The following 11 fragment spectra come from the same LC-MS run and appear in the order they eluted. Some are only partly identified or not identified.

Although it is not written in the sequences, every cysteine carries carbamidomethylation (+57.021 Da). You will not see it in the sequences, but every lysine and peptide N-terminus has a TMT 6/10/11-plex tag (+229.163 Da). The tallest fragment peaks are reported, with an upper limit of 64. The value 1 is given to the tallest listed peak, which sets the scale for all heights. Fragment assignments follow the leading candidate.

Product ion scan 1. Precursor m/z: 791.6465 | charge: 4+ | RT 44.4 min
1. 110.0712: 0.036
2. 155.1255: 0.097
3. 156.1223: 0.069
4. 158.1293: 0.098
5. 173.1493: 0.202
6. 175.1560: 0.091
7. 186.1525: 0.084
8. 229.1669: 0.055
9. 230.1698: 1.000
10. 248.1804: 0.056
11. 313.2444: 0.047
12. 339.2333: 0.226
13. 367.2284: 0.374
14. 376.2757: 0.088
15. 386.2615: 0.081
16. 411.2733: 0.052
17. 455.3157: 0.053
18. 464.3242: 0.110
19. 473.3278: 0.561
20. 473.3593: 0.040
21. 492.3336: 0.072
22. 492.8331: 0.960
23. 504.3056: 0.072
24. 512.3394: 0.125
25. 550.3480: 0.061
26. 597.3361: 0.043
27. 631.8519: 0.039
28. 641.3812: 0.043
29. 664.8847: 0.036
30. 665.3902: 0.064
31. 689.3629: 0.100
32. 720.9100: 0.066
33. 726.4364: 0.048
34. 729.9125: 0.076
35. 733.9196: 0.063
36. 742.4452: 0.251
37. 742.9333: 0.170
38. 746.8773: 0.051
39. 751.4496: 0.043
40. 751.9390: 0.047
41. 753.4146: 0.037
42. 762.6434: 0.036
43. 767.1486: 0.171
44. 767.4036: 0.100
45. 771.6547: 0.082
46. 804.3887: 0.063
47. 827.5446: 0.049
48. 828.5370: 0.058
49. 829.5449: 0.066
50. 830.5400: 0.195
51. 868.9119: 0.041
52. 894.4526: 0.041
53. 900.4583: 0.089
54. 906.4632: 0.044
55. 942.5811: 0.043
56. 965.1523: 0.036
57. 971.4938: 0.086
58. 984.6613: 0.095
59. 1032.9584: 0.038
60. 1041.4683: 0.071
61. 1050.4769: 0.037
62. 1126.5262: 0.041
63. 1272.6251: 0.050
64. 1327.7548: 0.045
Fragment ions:
mz,ion
110.07,H immonium
230.17,cleaved tag
339.23,a1
367.23,b1
376.28,y1
411.27,b3²⁺
455.32,y2-H2O
464.32,y4²⁺
473.33,y2
492.83,y5²⁺
504.31,b5²⁺
512.34,internal-PKG
550.35,y6²⁺
597.34,b7²⁺
631.85,b8-H3PO4²⁺
641.38,internal-PKGE
665.39,y8²⁺
689.36,b9-H3PO4²⁺
720.91,y9-H2O²⁺
729.91,y9²⁺
746.88,b10-H3PO4²⁺
767.15,p-H3PO4⁴⁺
767.40,p-H3PO4⁴⁺ 13C
804.39,b11-H3PO4²⁺
868.91,b12-H3PO4²⁺
984.66,y5
1041.47,b15-H3PO4²⁺
Best hit: HPKGEEGS[+79.9663]DDDETEN[+0.9840]GPKPK
How sure: good
Runners-up: -
Explained intensity: 63% | Species: Homo sapiens

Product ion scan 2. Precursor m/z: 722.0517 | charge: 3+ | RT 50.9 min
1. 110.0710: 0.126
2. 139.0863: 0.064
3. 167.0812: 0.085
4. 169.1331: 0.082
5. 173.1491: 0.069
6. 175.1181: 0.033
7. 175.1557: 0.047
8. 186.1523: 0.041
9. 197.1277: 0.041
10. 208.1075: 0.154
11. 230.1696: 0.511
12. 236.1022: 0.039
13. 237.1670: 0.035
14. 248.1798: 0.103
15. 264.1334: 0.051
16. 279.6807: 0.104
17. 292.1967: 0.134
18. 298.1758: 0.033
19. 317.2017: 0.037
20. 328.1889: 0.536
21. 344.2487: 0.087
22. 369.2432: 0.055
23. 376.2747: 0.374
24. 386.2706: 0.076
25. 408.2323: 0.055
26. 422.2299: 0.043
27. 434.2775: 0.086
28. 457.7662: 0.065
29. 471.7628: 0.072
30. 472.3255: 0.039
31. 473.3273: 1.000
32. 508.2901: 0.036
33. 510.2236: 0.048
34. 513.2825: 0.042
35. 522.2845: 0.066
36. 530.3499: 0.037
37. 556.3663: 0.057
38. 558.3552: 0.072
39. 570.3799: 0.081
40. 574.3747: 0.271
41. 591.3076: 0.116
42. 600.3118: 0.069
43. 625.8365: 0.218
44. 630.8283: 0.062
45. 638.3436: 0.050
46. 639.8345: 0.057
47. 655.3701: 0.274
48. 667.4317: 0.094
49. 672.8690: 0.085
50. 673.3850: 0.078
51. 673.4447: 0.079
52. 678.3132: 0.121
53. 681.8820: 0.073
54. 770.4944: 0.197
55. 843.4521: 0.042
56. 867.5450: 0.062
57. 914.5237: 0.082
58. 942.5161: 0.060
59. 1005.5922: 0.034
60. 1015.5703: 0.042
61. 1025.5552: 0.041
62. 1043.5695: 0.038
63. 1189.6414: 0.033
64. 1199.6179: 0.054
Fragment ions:
mz,ion
169.13,internal-PV-CO
197.13,internal-PV
230.17,cleaved tag
237.17,y2²⁺
298.18,internal-PVT
328.19,b4²⁺
376.27,y1
386.27,b1
434.28,y6²⁺
473.33,y2
513.28,b8-H3PO4²⁺
556.37,y3-H2O
574.37,y3
600.31,b10-H3PO4²⁺
638.34,b4-NH3
655.37,b4
673.44,y4
770.49,y5
867.55,y6
1025.56,b8-H3PO4
1199.62,b10-H3PO4
Best hit: RPGN[+0.9840]S[+79.9663]TVTSSPPVTPK
How sure: good
Runners-up: -
Explained intensity: 56% | Species: Homo sapiens

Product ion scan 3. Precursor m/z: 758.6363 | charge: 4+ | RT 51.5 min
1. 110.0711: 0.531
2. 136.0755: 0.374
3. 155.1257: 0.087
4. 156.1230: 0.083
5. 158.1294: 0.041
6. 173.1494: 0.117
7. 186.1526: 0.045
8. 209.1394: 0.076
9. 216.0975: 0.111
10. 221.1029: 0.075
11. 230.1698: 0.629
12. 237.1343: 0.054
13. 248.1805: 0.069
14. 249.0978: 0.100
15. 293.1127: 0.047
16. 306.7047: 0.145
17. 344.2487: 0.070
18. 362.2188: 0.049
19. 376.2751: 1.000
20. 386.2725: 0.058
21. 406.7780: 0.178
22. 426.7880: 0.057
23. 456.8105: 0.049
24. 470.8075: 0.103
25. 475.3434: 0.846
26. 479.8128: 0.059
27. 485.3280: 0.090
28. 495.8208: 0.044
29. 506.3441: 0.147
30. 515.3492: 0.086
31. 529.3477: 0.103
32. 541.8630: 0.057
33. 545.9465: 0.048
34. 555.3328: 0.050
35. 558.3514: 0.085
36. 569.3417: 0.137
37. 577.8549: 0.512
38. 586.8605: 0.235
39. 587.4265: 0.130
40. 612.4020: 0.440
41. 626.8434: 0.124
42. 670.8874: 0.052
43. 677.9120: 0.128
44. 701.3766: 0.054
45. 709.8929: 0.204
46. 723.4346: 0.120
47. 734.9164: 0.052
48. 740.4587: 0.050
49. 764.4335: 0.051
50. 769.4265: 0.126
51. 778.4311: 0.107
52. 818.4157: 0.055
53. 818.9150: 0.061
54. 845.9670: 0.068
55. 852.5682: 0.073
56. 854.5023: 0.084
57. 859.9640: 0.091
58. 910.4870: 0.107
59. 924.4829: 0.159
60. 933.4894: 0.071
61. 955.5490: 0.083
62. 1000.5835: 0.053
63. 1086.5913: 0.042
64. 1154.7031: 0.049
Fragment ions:
mz,ion
110.07,H immonium
136.08,Y immonium
209.14,internal-HV-CO
216.10,internal-SQ
230.17,cleaved tag
237.13,internal-HV
293.11,internal-YE
306.70,y3²⁺
362.22,y4-NH3²⁺
376.28,y1
386.27,b1
406.78,b3-H2O²⁺
470.81,b4-H2O²⁺
475.34,y2
479.81,b4²⁺
529.35,b5²⁺
577.85,b6-H2O²⁺
586.86,b6²⁺
612.40,y3
670.89,b8-H2O²⁺
723.43,y4-NH3
734.92,b10-H2O²⁺
740.46,y4
778.43,b11-H3PO4²⁺
818.42,b11-H2O²⁺
818.92,b11-NH3²⁺
854.50,y5
859.96,b12-H3PO4²⁺
924.48,b13-H3PO4²⁺
955.55,y6
1086.59,y7
1154.70,b6-H2O
Best hit: RKSQVN[+0.9840]GEAGS[+79.9663]YEMTNQHVK
How sure: good
Runners-up: -
Explained intensity: 71% | Species: Homo sapiens

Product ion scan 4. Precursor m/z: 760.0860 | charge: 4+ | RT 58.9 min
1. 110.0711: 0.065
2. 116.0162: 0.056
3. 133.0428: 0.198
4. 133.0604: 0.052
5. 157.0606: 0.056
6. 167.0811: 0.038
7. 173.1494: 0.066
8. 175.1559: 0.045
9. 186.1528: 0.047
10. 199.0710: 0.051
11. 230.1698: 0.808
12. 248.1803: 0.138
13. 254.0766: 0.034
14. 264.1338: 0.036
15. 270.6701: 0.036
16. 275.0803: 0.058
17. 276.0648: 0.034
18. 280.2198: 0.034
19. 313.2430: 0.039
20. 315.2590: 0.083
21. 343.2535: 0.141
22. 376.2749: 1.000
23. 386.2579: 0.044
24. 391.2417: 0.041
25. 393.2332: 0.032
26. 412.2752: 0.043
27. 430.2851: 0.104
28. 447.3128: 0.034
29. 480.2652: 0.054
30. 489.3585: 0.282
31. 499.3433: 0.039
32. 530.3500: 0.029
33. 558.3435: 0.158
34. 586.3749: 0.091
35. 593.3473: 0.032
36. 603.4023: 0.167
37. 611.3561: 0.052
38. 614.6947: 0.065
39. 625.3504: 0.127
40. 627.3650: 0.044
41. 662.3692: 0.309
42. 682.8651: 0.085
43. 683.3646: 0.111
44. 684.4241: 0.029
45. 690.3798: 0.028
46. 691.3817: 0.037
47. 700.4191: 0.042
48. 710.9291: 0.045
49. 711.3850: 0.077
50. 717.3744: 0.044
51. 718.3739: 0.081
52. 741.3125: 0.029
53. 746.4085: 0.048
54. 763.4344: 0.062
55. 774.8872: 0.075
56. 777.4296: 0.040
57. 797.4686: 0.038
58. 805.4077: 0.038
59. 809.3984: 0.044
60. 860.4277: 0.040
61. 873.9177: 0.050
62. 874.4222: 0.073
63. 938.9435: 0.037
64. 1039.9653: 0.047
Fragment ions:
mz,ion
133.04,C(cam) immonium
230.17,cleaved tag
275.08,internal-CN
276.06,internal-DC
315.26,a1
343.25,b1
376.27,y1
412.28,b2-H2O
430.29,b2
489.36,y2
530.35,a3
558.34,b3
586.37,y3-NH3
603.40,y3
625.35,b7²⁺
682.87,b8²⁺
683.36,b8²⁺ 13C
690.38,a4
691.38,a4 13C
717.37,b9-H3PO4²⁺
718.37,b4
746.41,y4-NH3
763.43,y4
774.89,b10-H3PO4²⁺
805.41,b5
874.42,b6-H2O
Best hit: LSQCSSKDS[+79.9663]DSEES[+79.9663]DCNIK via the M+1 peak
How sure: tentative
Runners-up: LSQCSSKDS[+79.9663]DS[+79.9663]EESDCNIK via the M+1 peak (tentative)
Species: Homo sapiens

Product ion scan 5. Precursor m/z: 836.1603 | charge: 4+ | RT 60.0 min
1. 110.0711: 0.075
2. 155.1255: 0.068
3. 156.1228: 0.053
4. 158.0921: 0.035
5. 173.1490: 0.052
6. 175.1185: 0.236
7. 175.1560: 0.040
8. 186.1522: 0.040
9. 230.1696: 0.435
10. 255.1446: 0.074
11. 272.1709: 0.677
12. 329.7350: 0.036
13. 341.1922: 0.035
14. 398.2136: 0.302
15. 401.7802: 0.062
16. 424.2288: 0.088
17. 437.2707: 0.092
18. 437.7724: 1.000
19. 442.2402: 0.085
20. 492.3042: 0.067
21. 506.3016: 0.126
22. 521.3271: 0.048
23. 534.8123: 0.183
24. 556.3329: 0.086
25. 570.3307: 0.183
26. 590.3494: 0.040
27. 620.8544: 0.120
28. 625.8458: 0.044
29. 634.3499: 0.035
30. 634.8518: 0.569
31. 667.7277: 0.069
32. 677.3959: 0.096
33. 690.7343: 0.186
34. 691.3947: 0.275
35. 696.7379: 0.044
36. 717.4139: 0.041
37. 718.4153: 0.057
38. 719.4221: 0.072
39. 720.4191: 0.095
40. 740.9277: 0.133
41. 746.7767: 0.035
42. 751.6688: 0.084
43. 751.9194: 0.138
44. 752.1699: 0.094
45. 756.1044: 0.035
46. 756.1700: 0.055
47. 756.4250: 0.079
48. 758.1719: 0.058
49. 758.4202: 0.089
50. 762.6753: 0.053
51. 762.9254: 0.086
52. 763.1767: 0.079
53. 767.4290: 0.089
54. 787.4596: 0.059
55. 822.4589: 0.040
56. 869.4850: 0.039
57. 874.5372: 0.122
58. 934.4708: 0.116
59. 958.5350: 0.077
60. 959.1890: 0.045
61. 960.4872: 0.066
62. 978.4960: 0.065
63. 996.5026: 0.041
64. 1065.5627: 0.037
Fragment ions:
mz,ion
110.07,H immonium
158.09,y1-NH3
175.12,y1
230.17,cleaved tag
255.14,y2-NH3
272.17,y2
329.74,b2²⁺
341.19,y3-H3PO4
437.77,b4²⁺
442.24,y4-H3PO4
506.30,b5²⁺
521.33,internal-YK
534.81,b6²⁺
570.33,b7²⁺
625.85,b8-H2O²⁺
634.85,b8²⁺
667.73,b12³⁺
691.39,b9²⁺
740.93,b10²⁺
822.46,b11²⁺
874.54,b4
Best hit: AKTDHGAEIVYKS[+79.9663]PVVS[+79.9663]GDTS[+79.9663]PR
How sure: tentative
Runners-up: AKTDHGAEIVY[+79.9663]KS[+79.9663]PVVSGDTS[+79.9663]PR (tentative)
Species: Homo sapiens

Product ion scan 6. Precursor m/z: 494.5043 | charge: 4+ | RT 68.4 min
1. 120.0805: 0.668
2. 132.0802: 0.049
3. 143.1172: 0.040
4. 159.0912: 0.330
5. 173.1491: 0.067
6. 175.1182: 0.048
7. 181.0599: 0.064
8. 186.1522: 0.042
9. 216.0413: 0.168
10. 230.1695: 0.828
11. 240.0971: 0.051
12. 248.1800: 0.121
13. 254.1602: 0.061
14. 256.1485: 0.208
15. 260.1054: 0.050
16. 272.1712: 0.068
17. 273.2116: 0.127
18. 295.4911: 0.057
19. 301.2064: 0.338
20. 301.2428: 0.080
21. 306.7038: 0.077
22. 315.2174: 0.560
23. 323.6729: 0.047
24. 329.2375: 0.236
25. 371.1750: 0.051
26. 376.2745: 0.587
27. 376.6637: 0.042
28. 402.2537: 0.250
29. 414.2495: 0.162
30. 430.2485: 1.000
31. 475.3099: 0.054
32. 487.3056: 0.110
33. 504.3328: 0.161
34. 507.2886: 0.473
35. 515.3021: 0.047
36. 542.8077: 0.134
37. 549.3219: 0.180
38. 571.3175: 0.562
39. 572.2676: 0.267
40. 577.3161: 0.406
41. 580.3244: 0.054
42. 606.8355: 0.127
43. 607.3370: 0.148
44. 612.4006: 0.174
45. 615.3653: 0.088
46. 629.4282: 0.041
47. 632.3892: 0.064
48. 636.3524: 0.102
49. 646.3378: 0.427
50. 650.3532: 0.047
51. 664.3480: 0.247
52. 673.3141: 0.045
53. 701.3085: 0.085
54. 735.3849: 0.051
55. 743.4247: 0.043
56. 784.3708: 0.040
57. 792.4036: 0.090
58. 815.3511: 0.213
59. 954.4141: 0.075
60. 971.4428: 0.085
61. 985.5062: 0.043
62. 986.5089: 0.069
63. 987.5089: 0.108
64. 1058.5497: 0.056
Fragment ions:
mz,ion
120.08,F immonium
159.09,W immonium
230.17,cleaved tag
254.16,internal-PR
273.21,a1
301.21,b1
306.70,y3-NH3²⁺
315.22,y3²⁺
376.27,y1
402.25,a2
414.25,y5-H3PO4²⁺
430.25,b2
507.29,y6-H3PO4²⁺
542.81,y7-H3PO4²⁺
549.32,a3
571.32,y8-H3PO4²⁺
577.32,b3
606.84,y9-H3PO4²⁺
607.34,y9-H3PO4²⁺ 13C
612.40,y3-NH3
629.43,y3
636.35,a4
646.34,b4-H2O
650.35,y10-H3PO4²⁺
664.35,b4
735.38,b5
792.40,b6
Best hit: AEFSAGAWS[+79.9663]EPRK via the M+1 peak
How sure: firm
Runners-up: -
Explained intensity: 72% | Species: Homo sapiens

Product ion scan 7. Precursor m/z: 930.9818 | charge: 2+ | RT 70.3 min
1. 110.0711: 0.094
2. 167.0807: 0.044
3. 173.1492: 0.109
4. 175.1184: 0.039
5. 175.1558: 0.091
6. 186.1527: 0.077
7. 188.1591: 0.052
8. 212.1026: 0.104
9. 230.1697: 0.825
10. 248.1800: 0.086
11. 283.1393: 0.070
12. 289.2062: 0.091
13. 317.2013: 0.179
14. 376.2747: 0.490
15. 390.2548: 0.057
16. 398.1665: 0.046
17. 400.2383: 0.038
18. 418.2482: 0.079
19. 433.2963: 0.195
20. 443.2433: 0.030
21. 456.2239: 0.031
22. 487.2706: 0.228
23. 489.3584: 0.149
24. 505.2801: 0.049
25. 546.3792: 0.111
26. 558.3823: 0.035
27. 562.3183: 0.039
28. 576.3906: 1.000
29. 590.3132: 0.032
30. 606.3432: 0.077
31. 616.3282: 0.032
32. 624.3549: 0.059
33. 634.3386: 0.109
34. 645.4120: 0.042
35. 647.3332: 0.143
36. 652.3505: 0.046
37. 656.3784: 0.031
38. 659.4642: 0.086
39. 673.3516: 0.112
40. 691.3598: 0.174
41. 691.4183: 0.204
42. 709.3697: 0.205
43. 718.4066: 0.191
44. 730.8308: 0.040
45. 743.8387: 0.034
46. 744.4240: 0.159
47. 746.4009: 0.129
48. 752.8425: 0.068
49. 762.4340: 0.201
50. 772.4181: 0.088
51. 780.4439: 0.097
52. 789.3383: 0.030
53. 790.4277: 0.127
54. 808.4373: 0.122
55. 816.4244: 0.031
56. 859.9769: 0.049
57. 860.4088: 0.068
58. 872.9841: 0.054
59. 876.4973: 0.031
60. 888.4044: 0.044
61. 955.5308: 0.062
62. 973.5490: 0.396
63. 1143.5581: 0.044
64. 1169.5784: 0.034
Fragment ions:
mz,ion
230.17,cleaved tag
283.14,internal-PNA
289.21,a1
317.20,b1
376.27,y1
390.25,a2
398.17,internal-PNAN[+0.9840]
400.24,b2-H2O
418.25,b2
487.27,b3-H2O
489.36,y2
505.28,b3
558.38,y3-H3PO4
624.35,a4
634.34,b4-H2O
652.35,b4
691.36,b5-H2O
709.37,b5
780.44,a6
790.43,b6-H2O
808.44,b6
955.53,y7-H3PO4
Best hit: STSFGVPNAN[+0.9840]S[+79.9663]IK
How sure: speculative
Runners-up: STS[+79.9663]FGVPNANSIK via the M+1 peak (speculative); STSFGVPN[+0.9840]ANS[+79.9663]IK (speculative); STSFGVPNANS[+79.9663]IK via the M+1 peak (speculative)
Species: Homo sapiens

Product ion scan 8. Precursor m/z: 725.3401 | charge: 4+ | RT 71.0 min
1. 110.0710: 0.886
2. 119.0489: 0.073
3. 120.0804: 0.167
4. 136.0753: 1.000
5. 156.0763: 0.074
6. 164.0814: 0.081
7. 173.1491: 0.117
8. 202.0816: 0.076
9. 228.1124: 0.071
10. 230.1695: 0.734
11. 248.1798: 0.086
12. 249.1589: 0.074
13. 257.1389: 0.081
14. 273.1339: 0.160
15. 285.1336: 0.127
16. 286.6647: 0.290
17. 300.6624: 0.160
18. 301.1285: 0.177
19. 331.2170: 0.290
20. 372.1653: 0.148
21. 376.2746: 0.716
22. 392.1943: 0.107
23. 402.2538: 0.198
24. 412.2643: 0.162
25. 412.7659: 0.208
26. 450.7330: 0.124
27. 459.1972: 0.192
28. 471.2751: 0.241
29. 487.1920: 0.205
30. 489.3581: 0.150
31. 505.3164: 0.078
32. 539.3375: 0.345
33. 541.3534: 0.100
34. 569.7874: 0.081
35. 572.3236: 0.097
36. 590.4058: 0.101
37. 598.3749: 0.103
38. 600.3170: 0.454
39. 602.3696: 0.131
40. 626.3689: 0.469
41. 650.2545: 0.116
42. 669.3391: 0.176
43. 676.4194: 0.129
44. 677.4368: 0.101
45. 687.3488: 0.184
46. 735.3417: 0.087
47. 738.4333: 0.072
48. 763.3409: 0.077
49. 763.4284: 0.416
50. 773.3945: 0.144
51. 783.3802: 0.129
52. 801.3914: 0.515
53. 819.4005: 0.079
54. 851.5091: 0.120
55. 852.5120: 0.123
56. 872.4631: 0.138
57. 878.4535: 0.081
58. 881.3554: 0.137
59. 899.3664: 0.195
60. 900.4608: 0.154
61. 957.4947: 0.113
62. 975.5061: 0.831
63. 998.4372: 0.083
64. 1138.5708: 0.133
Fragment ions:
mz,ion
110.07,H immonium
120.08,F immonium
136.08,Y immonium
202.08,internal-SN
230.17,cleaved tag
257.14,internal-FH-CO
273.13,internal-HY-CO
285.13,internal-FH
301.13,internal-HY
331.22,b1
372.17,internal-SFH
376.27,y1
402.25,b2
471.28,b3-H3PO4
487.19,internal-N[+0.9840]SFH
539.34,y2
569.79,y7²⁺
600.32,b4-H3PO4
626.37,y3
687.35,b5-H3PO4
763.43,y4
801.39,b6-H3PO4
878.45,y5
881.36,b6-H2O
899.37,b6
900.46,b7-H3PO4
957.49,y6-H2O
975.51,y6
998.44,b7
1138.57,y7
Best hit: TAS[+79.9663]ESNVYLN[+0.9840]SFHYPDHSYK
How sure: tentative
Runners-up: TAS[+79.9663]ESNVYLNSFHYPDHSYK via the M+1 peak (tentative)
Species: Homo sapiens

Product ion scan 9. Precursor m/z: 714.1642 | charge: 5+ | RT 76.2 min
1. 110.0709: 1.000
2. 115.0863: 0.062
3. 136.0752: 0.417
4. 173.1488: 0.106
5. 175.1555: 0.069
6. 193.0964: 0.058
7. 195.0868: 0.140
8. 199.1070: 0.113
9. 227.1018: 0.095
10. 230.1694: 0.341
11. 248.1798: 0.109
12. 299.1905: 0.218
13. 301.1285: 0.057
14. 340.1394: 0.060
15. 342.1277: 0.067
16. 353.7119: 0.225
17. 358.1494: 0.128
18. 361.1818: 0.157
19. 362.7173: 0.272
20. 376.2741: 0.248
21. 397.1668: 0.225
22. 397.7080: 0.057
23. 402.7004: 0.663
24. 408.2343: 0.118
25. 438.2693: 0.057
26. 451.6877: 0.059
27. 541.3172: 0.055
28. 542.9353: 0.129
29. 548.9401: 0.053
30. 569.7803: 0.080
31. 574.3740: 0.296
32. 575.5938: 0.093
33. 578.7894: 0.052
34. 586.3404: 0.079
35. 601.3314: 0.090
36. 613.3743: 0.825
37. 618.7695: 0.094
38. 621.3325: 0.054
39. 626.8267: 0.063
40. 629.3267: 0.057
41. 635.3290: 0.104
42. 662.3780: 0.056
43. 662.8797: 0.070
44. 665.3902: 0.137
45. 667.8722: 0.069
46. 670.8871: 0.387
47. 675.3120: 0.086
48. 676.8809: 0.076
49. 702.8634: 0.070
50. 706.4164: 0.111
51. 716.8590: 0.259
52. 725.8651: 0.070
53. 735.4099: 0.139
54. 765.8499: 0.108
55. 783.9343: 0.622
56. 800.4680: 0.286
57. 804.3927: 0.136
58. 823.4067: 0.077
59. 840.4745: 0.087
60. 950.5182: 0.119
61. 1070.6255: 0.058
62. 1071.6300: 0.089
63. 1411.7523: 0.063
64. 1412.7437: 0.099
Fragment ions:
mz,ion
110.07,H immonium
136.08,Y immonium
195.09,internal-HG
199.11,internal-PT
227.10,internal-PE
230.17,cleaved tag
301.13,internal-YH
342.13,internal-PEN[+0.9840]
358.15,internal-YHG
361.18,b4²⁺
376.27,y1
397.17,b1
402.70,b5-H3PO4²⁺
451.69,b5²⁺
574.37,y3
575.59,b13³⁺
578.79,b9-H3PO4²⁺
613.37,y9²⁺
618.77,b9-H2O²⁺
629.33,internal-PPASLY
635.33,b10-H3PO4²⁺
662.38,y10-NH3²⁺
662.88,y10-NH3²⁺ 13C
670.89,y10²⁺
675.31,b10-H2O²⁺
716.86,b11-H3PO4²⁺
735.41,y11²⁺
765.85,b11²⁺
783.93,y12²⁺
800.47,y5
804.39,b5-H3PO4
840.47,y13²⁺
950.52,y15²⁺
Best hit: S[+79.9663]PART[+79.9663]PPASLYHGYLPEN[+0.9840]GVLRPEPTK
How sure: good
Runners-up: -
Explained intensity: 72% | Species: Homo sapiens

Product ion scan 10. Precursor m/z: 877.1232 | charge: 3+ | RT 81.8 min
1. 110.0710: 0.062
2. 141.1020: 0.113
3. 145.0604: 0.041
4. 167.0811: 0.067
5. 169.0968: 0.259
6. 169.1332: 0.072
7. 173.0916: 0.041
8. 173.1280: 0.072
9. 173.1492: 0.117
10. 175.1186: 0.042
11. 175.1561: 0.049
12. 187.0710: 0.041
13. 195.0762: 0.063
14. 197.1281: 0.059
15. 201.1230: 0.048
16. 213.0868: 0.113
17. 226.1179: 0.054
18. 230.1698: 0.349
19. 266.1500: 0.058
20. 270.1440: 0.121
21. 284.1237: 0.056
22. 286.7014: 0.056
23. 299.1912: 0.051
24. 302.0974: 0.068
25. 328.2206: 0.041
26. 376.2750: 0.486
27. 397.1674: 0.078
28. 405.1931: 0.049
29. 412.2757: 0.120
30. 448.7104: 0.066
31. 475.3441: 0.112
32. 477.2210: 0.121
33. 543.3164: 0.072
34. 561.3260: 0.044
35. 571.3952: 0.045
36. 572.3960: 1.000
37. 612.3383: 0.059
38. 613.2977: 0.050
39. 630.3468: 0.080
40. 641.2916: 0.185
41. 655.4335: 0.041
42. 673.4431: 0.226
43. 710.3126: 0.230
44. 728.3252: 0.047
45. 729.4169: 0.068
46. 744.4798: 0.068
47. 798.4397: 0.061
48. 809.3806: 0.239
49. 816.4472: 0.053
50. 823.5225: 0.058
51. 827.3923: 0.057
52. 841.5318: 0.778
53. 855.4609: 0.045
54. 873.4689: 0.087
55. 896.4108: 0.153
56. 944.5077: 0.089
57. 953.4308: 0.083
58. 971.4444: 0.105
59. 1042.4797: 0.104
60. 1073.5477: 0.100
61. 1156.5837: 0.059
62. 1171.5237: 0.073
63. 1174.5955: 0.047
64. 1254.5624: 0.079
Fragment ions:
mz,ion
145.06,internal-SG
169.13,internal-PV-CO
173.09,internal-AT
173.13,internal-TV-CO
187.07,internal-GE
197.13,internal-PV
201.12,internal-TV
230.17,cleaved tag
270.14,internal-ATP
286.70,y3²⁺
328.22,y4-H2O²⁺
376.28,y1
397.17,b1
412.28,b2-H3PO4
475.34,y2
572.40,y3
613.30,a3
630.35,b4-H3PO4
641.29,b3
655.43,y4-H2O
673.44,y4
710.31,b4-H2O
728.33,b4
729.42,b5-H3PO4
744.48,y5
809.38,b5-H2O
816.45,b6-H3PO4
827.39,b5
873.47,b7-H3PO4
896.41,b6-H2O
944.51,b8-H3PO4
953.43,b7-H2O
971.44,b7
1042.48,b8
1073.55,b9-H3PO4
1171.52,b9
1174.60,b10-H3PO4
1254.56,b10-H2O
Best hit: S[+79.9663]LMSVSGAETVNGEVP[+15.9949]ATPVK via the M+2 peak
How sure: firm
Runners-up: -
Explained intensity: 66% | Species: Homo sapiens

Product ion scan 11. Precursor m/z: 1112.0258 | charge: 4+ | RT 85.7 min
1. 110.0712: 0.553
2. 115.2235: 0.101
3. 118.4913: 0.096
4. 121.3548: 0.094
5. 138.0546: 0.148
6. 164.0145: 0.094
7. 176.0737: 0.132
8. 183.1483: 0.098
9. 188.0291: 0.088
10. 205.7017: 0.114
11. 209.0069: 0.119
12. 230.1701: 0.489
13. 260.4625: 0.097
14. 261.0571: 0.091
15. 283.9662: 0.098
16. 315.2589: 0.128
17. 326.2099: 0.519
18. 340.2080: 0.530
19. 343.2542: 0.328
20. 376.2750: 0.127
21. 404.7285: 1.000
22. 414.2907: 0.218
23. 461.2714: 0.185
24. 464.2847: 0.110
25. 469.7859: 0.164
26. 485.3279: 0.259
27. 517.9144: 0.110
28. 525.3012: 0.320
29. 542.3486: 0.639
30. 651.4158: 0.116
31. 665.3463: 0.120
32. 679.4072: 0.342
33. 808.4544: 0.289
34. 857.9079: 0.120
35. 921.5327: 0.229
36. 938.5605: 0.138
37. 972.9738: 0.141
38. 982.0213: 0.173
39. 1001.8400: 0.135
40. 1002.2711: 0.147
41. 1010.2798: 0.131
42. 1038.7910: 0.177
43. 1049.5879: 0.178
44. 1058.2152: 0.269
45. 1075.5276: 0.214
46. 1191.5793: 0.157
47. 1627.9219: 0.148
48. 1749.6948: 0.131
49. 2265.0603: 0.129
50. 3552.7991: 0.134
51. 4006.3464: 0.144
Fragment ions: none made
Best hit: no peptide assigned

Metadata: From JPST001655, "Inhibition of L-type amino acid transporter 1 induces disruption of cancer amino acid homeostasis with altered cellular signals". The sample under study is from Homo sapiens. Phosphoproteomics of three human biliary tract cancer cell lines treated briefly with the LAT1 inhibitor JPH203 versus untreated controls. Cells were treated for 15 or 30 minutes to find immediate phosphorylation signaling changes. Proteolysis: trypsin. Run on Q Exactive.